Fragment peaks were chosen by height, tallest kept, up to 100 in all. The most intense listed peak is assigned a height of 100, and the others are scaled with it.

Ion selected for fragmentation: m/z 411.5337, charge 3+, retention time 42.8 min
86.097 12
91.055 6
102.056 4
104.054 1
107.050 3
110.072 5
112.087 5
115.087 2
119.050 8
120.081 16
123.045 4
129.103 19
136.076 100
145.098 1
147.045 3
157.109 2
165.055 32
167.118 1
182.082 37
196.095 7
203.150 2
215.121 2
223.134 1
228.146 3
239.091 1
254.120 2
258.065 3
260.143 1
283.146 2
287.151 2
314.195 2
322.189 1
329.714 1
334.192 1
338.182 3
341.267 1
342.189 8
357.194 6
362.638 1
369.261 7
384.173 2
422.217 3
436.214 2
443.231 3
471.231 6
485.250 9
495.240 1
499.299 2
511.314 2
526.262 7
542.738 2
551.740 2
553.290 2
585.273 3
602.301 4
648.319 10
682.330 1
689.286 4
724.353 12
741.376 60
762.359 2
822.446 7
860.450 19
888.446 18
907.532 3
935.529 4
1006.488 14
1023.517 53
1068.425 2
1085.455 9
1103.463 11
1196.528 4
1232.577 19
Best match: RANENRFYY (prob. 99%)
Modified residues: none; Formula: C55H77N17O16; Mass error: +4.7 ppm; Source protein: Tissue factor pathway inhibitor (TFPI, P10646); Protein's organism: Homo sapiens; Precursor neutral mass: 1231.579 Da
Annotation: 102.056 imm(E) | 112.087 imm(R-NH3) | 120.081 imm(F) | 136.076 imm(Y) | 182.082 y1 | 228.146 b2 | 314.195 a3 | 342.189 b3 | 436.214 b7-NH3++ | 471.231 b4 | 526.262 b8++ | 585.273 b5 | 648.319 y4 | 724.353 b6-NH3 | 741.376 b6 | 762.359 y5 | 860.450 a7 | 888.446 b7 | 1232.577 p

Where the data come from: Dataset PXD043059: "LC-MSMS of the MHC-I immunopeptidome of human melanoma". Biological source: Homo sapiens. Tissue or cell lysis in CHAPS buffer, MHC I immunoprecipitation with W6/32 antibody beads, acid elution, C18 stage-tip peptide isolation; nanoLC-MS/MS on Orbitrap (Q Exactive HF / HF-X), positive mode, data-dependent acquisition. Sample conditions: extract: MHC class I immunoprecipitated peptides. Protease treatment was omitted before the peptides were measured.